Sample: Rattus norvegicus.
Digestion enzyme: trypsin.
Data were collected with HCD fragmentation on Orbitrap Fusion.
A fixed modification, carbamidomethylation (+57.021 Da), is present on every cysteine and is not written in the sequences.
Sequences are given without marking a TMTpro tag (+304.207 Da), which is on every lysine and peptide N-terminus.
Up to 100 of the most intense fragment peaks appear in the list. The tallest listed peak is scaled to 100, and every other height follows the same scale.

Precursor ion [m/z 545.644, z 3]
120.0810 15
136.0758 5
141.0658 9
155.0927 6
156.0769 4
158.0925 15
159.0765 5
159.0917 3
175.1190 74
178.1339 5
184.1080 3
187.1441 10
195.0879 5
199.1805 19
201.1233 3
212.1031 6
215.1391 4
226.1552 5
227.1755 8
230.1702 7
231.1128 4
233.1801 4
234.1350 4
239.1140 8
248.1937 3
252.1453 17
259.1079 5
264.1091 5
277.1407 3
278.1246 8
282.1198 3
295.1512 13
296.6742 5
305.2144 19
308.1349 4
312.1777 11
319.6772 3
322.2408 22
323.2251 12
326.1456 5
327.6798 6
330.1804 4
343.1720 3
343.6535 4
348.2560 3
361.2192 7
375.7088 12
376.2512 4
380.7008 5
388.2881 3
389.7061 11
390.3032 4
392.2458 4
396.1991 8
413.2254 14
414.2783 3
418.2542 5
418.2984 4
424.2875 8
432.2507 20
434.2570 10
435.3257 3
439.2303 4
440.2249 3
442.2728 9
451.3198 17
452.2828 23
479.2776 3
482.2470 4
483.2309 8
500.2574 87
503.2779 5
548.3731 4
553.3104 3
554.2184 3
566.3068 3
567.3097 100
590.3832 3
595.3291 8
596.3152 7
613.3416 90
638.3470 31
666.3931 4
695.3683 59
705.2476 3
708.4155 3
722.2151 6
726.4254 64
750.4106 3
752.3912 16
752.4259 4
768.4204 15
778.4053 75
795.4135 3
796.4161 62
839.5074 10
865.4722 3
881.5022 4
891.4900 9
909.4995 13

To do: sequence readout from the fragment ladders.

The precursor ion at m/z 545.644 carries charge 3+, so its neutral mass is 1633.910 Da.

y series, read from the C-terminus, starting from water plus a proton (19.018):
y1 175.1190: +156.1012 = R
y2 312.1777: +137.0587 = H
y3 413.2254: +101.0477 = T
y4 500.2574: +87.0320 = S
y5 613.3416: +113.0842 = L/I
y6 726.4254: +113.0838 = L/I
y7 839.5074: +113.0820 = L/I
The whole peptide (MH+) lies 795.41 above the last y ion, matching unidentified residues

From a start of one proton (1.007), the b ions read from the N-terminal end:
b1 452.2828: +451.2755 = F with the terminal +304.21
b2 567.3097: +115.0269 = D
b3 638.3470: +71.0373 = A
b4 695.3683: +57.0213 = G
b5 796.4161: +101.0478 = T
b6 909.4995: +113.0834 = L/I

The sequence assigned to this spectrum is FDAGTLLLSTHR, and its computed mass is 1633.911 Da. These steps cannot tell L from I.

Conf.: confident, 99%
Matched peaks: 120.0810: Imm-F | 141.0658: int. GT-18 | 158.0925: y1-17 | 159.0765: int. GT | 175.1190: y1 | 187.1441: int. TL-28 | 199.1805: int. LL-28 | 201.1233: int. LS | 215.1391: int. TL | 227.1755: int. LL | 239.1140: int. TH | 295.1512: y2-17 | 305.2144: intact tag | 308.1349: int. STH-18 | 312.1777: y2 | 326.1456: int. STH | 396.1991: y3-17 | 413.2254: y3 | 424.2875: a1 | 439.2303: int. LSTH | 452.2828: b1 | 482.2470: y4-18 | 483.2309: y4-17 | 500.2574: y4 | 567.3097: b2 | 595.3291: y5-18 | 596.3152: y5-17 | 613.3416: y5 | 638.3470: b3 | 695.3683: b4 | 708.4155: y6-18 | 726.4254: y6 | 768.4204: a5 | 778.4053: b5-18 | 796.4161: b5 | 839.5074: y7 | 881.5022: a6 | 891.4900: b6-18 | 909.4995: b6